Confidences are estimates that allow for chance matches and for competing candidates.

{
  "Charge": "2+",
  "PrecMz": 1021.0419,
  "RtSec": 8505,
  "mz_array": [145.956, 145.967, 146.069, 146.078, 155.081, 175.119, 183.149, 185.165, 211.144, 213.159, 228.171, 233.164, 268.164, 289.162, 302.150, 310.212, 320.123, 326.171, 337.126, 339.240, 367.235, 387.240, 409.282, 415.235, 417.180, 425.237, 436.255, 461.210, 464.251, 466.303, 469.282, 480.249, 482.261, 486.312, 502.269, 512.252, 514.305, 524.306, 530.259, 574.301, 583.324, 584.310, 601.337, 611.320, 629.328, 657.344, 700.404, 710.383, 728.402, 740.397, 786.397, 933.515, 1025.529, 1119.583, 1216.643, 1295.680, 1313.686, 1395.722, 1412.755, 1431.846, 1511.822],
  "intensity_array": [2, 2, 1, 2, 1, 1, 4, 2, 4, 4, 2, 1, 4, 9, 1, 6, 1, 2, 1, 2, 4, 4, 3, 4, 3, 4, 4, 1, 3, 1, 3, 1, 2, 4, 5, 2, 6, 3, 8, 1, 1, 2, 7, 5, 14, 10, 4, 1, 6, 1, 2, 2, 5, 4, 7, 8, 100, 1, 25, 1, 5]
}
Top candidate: DFGPLVVPPGEVFLLGDNR
Assignment confidence: 99%
Modifications: none
Calculated monoisotopic mass: 2040.0680 Da
Mass error: +0.6 ppm
Share of listed intensity explained: 81%
Cleavages seen: 12 of 18
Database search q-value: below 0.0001
Interpreted peaks:
1313.686 y12
1412.755 y13
629.328 b6
657.344 y12²⁺
289.162 y2
530.259 b5
1295.680 y12-H2O
1216.643 y11
601.337 a6
728.402 b7
310.212 PLV internal
502.269 a5
1511.822 y14
611.320 b6-H2O
1119.583 y10
415.235 FGPL internal
211.144 PL internal
213.159 LV internal
268.164 GPL internal
700.404 a7
367.235 GPLV internal
183.149 PL-CO internal
409.282 PLVV internal
417.180 b4
512.252 b5-H2O
185.165 LV-CO internal
933.515 y8
302.150 FGP internal
710.383 b7-H2O
461.210 y4
1395.722 y13-NH3
480.249 PPGEV internal
574.301 y5
175.119 y1
320.123 b3
155.081 GP internal

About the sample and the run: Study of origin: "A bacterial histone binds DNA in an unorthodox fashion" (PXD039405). The enzyme used for digestion was trypsin. Ion dissociation was performed by HCD.